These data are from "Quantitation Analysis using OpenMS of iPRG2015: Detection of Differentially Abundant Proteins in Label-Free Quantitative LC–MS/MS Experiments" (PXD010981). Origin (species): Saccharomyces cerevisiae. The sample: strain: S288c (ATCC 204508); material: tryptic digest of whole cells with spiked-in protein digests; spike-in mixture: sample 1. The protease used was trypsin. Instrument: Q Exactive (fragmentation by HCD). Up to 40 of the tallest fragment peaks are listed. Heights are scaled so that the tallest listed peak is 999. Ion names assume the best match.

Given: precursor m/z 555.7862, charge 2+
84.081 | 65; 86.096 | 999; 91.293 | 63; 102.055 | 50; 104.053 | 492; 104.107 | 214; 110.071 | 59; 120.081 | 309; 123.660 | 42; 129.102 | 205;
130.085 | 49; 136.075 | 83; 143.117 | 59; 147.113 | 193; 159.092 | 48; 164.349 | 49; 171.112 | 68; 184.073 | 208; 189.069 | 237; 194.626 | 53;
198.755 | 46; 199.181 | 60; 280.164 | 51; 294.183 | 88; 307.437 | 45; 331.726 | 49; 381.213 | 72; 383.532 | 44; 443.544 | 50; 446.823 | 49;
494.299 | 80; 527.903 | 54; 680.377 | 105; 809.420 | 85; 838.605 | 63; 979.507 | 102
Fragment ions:
84.081 → imm(K-NH3)
86.096 → imm(L/I)
102.055 → imm(E)
104.053 → imm(M)
120.081 → imm(F)
129.102 → y1-H2O
130.085 → y1-NH3
143.117 → int(GL-CO)
147.113 → y1
159.092 → imm(W)
171.112 → int(GL)
189.069 → b2
294.183 → y2
381.213 → y3
494.299 → y4
680.377 → y5
809.420 → y6
Candidate: MGLEWLSFK
Confidence: 99%
Elemental formula: C53H79N11O13S; Monoisotopic mass: 1109.5580 Da; From protein: Vacuolar protein sorting-associated protein 62 (VPS62, P53285); Position in protein: 347-355; Neutral mass: 1109.558 Da